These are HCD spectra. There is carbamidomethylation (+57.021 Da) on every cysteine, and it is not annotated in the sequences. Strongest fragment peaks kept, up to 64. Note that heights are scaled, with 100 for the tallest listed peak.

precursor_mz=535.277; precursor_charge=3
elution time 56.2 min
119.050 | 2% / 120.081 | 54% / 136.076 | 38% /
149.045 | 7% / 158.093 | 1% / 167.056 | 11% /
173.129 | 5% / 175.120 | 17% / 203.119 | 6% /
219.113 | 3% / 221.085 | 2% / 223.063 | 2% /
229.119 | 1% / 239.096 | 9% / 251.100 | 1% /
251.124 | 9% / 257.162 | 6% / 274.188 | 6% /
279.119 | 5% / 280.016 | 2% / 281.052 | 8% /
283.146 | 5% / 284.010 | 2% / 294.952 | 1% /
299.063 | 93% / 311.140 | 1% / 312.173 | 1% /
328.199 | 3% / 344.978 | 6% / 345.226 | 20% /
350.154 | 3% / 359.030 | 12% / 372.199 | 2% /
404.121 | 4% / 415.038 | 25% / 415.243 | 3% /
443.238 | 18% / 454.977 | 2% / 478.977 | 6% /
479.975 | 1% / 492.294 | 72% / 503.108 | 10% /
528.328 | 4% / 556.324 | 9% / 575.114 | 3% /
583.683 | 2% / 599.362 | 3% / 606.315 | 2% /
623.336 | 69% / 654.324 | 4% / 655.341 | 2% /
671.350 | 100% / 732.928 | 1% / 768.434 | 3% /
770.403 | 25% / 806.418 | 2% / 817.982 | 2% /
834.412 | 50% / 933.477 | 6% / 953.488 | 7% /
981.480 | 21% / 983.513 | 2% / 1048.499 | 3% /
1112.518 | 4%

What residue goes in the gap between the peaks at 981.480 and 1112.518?
Measured gap 131.038 versus residue mass 131.040: a match to methionine (M).

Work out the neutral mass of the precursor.
Applying (m/z − 1.00728) × 3 yields 1602.809 Da.

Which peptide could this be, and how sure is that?
RQSALDYFMFAVR
Reliability: 99%

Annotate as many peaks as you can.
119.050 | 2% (none) / 120.081 | 54% (imm F) / 136.076 | 38% (imm Y) /
149.045 | 7% (none) / 158.093 | 1% (y1-NH3+) / 167.056 | 11% (none) /
173.129 | 5% (none) / 175.120 | 17% (y1+) / 203.119 | 6% (none) /
219.113 | 3% (internal FA) / 221.085 | 2% (none) / 223.063 | 2% (none) /
229.119 | 1% (internal LD) / 239.096 | 9% (none) / 251.100 | 1% (none) /
251.124 | 9% (internal FM-CO) / 257.162 | 6% (y2-NH3+) / 274.188 | 6% (y2+) /
279.119 | 5% (internal FM) / 280.016 | 2% (none) / 281.052 | 8% (none) /
283.146 | 5% (internal YF-CO) / 284.010 | 2% (none) / 294.952 | 1% (none) /
299.063 | 93% (none) / 311.140 | 1% (internal YF) / 312.173 | 1% (y5++) /
328.199 | 3% (y3-NH3+) / 344.978 | 6% (none) / 345.226 | 20% (y3+) /
350.154 | 3% (internal MFA) / 359.030 | 12% (none) / 372.199 | 2% (b3+) /
404.121 | 4% (none) / 415.038 | 25% (none) / 415.243 | 3% (a4+) /
443.238 | 18% (b4+) / 454.977 | 2% (none) / 478.977 | 6% (none) /
479.975 | 1% (none) / 492.294 | 72% (y4+) / 503.108 | 10% (none) /
528.328 | 4% (a5+) / 556.324 | 9% (b5+) / 575.114 | 3% (none) /
583.683 | 2% (none) / 599.362 | 3% (none) / 606.315 | 2% (y5-NH3+) /
623.336 | 69% (y5+) / 654.324 | 4% (b6-NH3+) / 655.341 | 2% (none) /
671.350 | 100% (b6+) / 732.928 | 1% (none) / 768.434 | 3% (none) /
770.403 | 25% (y6+) / 806.418 | 2% (a7+) / 817.982 | 2% (none) /
834.412 | 50% (b7+) / 933.477 | 6% (y7+) / 953.488 | 7% (a8+) /
981.480 | 21% (b8+) / 983.513 | 2% (none) / 1048.499 | 3% (y8+) /
1112.518 | 4% (b9+)

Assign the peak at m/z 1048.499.
The peak at m/z 1048.499 is assigned to y8+, which represents the last 8 residues (DYFMFAVR), charge 1+.

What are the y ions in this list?
y1, y2, y3, y4, y5, y6, y7 and y8.

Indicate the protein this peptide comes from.
Opioid growth factor receptor (OGFR, Q9NZT2), residues 250 to 262.

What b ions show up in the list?
b3, b4, b5, b6, b7, b8 and b9.